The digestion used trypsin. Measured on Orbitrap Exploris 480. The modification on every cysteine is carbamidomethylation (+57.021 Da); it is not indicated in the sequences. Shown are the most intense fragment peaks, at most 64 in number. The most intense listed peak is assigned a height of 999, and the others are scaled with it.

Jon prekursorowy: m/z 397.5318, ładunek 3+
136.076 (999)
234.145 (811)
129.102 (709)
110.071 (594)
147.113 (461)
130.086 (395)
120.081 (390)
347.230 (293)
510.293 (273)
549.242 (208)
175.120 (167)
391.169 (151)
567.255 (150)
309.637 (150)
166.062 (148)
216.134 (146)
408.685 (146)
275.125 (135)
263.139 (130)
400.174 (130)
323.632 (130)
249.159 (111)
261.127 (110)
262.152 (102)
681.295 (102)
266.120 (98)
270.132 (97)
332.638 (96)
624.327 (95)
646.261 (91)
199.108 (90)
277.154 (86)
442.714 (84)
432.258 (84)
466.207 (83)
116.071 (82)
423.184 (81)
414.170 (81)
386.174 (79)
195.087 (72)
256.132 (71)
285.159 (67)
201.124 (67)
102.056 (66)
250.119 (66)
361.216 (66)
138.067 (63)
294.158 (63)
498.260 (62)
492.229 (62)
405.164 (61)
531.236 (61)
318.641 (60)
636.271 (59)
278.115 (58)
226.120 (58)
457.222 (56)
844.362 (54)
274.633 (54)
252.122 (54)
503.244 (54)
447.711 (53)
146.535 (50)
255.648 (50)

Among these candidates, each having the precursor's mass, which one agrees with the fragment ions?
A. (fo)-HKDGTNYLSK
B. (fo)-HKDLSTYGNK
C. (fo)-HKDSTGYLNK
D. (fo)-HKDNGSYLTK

The answer is A.

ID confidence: 85%
Labelled peaks: {"147.113": "y1", "234.145": "y2", "347.230": "y3", "510.293": "y4", "255.648": "y4++", "624.327": "y5", "166.062": "b1", "294.158": "b2", "466.207": "b4", "567.255": "b5", "681.295": "b6", "844.362": "b7", "129.102": "y1-H2O", "130.086": "y1-NH3", "216.134": "y2-H2O", "391.169": "b3-H2O", "549.242": "b5-H2O", "275.125": "b5-H2O++", "332.638": "b6-NH3++", "414.170": "b7-NH3++", "138.067": "a1", "201.124": "internal LS", "249.159": "internal YL-CO", "250.119": "internal NY-CO", "277.154": "internal YL", "278.115": "internal NY", "110.071": "immonium H", "136.076": "immonium Y"}